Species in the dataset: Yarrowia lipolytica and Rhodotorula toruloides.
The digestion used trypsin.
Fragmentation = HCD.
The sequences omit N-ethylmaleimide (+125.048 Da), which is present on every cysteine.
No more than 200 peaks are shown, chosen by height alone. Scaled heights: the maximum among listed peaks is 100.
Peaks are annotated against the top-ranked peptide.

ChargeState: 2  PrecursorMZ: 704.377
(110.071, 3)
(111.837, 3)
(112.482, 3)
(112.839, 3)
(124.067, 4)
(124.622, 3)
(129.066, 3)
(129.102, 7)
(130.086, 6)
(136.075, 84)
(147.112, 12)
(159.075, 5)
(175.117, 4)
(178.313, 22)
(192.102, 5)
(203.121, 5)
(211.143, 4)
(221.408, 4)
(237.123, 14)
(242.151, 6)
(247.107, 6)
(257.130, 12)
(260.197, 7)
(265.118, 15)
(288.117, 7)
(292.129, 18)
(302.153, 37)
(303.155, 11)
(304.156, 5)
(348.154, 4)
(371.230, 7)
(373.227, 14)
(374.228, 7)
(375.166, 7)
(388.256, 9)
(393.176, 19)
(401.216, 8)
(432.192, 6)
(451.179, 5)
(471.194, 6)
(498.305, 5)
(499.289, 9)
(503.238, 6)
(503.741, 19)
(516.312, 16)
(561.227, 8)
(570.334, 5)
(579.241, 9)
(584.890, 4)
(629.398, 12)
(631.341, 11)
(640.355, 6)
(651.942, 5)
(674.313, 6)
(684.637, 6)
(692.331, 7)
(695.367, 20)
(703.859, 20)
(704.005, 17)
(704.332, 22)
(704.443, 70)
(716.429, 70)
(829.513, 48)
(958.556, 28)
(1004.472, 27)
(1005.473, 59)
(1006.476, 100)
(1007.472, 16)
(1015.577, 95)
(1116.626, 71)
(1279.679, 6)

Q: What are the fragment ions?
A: b2 129.066, y1-H2O 129.102, y1-NH3 130.086, Imm-Y 136.075, y1 147.112, int(TG) 159.075, int(YT-CO) 237.123, int(LQ) 242.151, int(YT-H2O) 247.107, y2 260.197, int(YT) 265.118, int(TGE) 288.117, b3 292.129, y3-NH3 371.230, b4-H2O 375.166, y3 388.256, b4 393.176, int(YTGE) 451.179, y4-H2O 498.305, y4-NH3 499.289, y4 516.312, b6-H2O 561.227, b6 579.241, y5 629.398, y11-H2O++ 631.341, b7-H2O 674.313, b7 692.331, prec-H2O++ 695.367, y6 716.429, y7 829.513, y8 958.556, y9 1015.577, y10 1116.626, y11 1279.679

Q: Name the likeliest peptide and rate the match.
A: GAYTGEISLQQLK, probability 0.99

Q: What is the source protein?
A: Triosephosphate isomerase (AAT19DRAFT_9300, A0A2T0A1U1, Rhodotorula toruloides), residues 72 to 84; number of other genes with the same peptide: 2.

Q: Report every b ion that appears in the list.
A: b2, b3, b4, b6 and b7.

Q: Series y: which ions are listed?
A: y1, y2, y3, y4, y5, y6, y7, y8, y9, y10 and y11.